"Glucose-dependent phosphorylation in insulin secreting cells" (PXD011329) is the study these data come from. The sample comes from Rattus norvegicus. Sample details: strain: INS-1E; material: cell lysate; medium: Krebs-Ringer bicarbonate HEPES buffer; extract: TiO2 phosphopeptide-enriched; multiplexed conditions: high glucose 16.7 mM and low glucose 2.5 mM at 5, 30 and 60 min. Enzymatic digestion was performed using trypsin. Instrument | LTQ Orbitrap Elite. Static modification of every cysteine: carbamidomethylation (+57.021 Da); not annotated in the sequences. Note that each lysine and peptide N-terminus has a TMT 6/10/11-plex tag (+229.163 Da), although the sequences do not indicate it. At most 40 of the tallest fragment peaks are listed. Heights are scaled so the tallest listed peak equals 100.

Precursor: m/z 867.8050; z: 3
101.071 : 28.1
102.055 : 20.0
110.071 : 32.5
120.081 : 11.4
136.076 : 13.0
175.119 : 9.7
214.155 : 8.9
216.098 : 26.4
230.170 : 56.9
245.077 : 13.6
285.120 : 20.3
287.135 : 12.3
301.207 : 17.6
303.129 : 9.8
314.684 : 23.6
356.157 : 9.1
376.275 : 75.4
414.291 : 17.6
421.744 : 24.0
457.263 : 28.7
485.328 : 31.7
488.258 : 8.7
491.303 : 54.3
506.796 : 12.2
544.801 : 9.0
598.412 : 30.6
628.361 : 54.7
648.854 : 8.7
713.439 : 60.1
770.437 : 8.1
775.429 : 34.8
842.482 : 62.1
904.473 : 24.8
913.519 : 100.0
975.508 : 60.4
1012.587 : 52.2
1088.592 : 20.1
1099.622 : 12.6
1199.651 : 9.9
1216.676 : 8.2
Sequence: ALALDEAVSQSAQIAEFHDK
P(correct): 0.99
Modified residues: only the fixed ones
Chemical formula: C109[13C]8H187N27[15N]2O37
Backbone bonds with an ion: 16 of 19
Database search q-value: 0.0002
From protein: Microtubule-actin cross-linking factor 1 (Macf1, D3ZHV2)
Residues: 3922-3941
Protein's organism: Rattus norvegicus
Neutral mass: 2600.393 Da
Fragment assignments: 376.275 (y_1 +K); 491.303 (y_2 +D); 628.361 (y_3 +H); 314.684 (y_3^2); 775.429 (y_4 +F); 904.473 (y_5 +E); 975.508 (y_6 +A); 488.258 (y_6^2); 1088.592 (y_7 +I); 544.801 (y_7^2); 301.207 (b_1 +A); 414.291 (b_2 +L); 485.328 (b_3 +A); 598.412 (b_4 +L); 713.439 (b_5 +D); 842.482 (b_6 +E); 913.519 (b_7 +A); 1012.587 (b_8 +V); 1099.622 (b_9 +S); 216.098 (int. SQ); 245.077 (int. DE); 285.120 (int. SQS-18); 287.135 (int. QSA); 303.129 (int. SQS); 101.071 (imm(Q)); 102.055 (imm(E)); 110.071 (imm(H)); 120.081 (imm(F)); 230.170 (cleaved tag)